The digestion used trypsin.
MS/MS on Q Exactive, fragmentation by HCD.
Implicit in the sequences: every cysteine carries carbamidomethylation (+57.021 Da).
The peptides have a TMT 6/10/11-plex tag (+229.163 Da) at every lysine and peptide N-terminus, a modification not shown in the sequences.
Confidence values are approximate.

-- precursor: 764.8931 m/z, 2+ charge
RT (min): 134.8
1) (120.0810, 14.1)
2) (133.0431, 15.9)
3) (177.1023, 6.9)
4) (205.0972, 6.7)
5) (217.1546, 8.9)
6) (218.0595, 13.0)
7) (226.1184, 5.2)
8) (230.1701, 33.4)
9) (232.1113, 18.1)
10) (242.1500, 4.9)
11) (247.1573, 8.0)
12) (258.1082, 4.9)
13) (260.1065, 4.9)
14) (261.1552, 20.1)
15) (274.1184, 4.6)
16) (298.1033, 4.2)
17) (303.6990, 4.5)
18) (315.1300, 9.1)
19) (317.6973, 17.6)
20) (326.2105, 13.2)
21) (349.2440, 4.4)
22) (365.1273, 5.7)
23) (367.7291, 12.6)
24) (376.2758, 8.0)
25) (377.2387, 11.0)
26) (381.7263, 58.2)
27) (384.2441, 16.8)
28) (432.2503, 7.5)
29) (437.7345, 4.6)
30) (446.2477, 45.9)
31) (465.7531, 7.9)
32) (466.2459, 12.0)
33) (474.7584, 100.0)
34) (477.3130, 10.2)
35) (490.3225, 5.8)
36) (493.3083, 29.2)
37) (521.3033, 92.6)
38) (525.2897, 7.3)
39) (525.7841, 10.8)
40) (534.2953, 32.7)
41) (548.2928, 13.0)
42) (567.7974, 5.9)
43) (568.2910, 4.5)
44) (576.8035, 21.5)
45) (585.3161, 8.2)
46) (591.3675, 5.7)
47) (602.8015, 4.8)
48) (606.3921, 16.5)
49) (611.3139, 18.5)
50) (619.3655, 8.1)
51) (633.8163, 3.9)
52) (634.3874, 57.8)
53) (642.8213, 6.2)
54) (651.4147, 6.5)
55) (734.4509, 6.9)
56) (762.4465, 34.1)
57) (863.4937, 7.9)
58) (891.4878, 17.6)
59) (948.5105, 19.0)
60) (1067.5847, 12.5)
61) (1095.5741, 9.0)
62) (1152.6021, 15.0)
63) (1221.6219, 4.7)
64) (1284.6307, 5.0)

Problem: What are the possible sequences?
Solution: PGHLQEGFGCVV
Confidence: firm

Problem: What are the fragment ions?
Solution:
ion	m/z
y2	217.1546
b2	384.2441
b3	521.3033
b4	634.3874
b5	762.4465
b6	891.4878
b6(2+)	446.2477
b7	948.5105
b7(2+)	474.7584
b8	1095.5741
b8(2+)	548.2928
b9	1152.6021
b9(2+)	576.8035
b6-NH3(2+)	437.7345
b7-H2O(2+)	465.7531
b7-NH3(2+)	466.2459
b9-H2O(2+)	567.7974
b9-NH3(2+)	568.2910
a3	493.3083
a4	606.3921
a5	734.4509
a6	863.4937
a8	1067.5847
internal GF-CO	177.1023
internal GF	205.0972
internal GC	218.0595
internal CV-CO	232.1113
internal LQ	242.1500
internal QE	258.1082
internal CV	260.1065
internal QEG	315.1300
internal FGC	365.1273
Imm-F	120.0810
Imm-C(cam)	133.0431
intact tag	230.1701

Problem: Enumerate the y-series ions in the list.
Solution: y2.

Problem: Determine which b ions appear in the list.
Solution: b2, b3, b4, b5, b6, b7, b8 and b9.